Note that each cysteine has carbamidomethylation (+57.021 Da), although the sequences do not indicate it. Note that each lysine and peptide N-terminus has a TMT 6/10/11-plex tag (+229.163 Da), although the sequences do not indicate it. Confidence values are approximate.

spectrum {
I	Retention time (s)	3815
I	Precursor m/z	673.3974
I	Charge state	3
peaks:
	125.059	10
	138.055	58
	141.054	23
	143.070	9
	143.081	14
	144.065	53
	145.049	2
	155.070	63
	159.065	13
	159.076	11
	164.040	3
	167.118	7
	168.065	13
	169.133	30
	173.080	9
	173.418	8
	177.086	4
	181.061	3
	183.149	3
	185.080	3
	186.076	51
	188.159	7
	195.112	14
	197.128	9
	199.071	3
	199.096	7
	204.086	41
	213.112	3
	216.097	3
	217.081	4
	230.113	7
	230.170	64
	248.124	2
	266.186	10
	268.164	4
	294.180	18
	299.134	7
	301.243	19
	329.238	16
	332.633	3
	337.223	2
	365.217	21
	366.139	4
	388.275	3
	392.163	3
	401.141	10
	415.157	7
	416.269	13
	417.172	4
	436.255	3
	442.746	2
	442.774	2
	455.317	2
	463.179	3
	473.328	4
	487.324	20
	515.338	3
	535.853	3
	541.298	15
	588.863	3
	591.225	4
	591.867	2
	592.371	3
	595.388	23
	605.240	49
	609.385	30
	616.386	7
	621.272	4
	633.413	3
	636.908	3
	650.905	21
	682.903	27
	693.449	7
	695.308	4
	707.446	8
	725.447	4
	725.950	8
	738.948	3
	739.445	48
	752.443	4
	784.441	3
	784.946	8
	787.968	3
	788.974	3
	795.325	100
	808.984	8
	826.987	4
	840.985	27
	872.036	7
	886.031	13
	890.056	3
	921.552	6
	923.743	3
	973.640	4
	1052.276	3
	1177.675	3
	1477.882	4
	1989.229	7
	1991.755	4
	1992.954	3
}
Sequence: VSVTKPFM(ox)LPPVAAS - high
PTMs: oxidation on M8 | Monoisotopic mass: 2017.1688 Da | Error: +0.8 ppm | Protein: Kit ligand (KITLG, P21583) | Location: 177-191 | Neutral mass: 2017.170 Da | Specificity: one end was not made by the enzyme
Ion assignments:
  177.09 y2
  248.12 y3
  541.30 y6
  329.24 b1
  416.27 b2
  515.34 b3
  616.39 b4
  973.64 b5
  487.32 b5 2+
  535.85 b6 2+
  609.39 b7 2+
  682.90 b8 2+
  1477.88 b9
  739.45 b9 2+
  787.97 b10 2+
  886.03 b12 2+
  921.55 b13 2+
  159.08 y2-H2O
  230.11 y3-H2O
  301.24 a1
  388.28 a2
  268.16 internal PVA
  294.18 internal PPV
  365.22 internal PPVA
  392.16 internal PFM(ox)
  436.26 internal PPVAA
  230.17 whole tag

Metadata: The specimen is from Homo sapiens. Sample details: run type: fraction series; strain: HaCaT; material: keratinocyte cell line; extract: Jacalin lectin enriched desialylated O-glycopeptides; method: TMT10plex, Orbitrap Fusion, HCD/ETD; mixed conditions: wild type, GALNT1 knockout, GALNT2 knockout, GALNT3 knockout (three clones each); fraction: high pH fraction 8. The digesting enzyme was trypsin.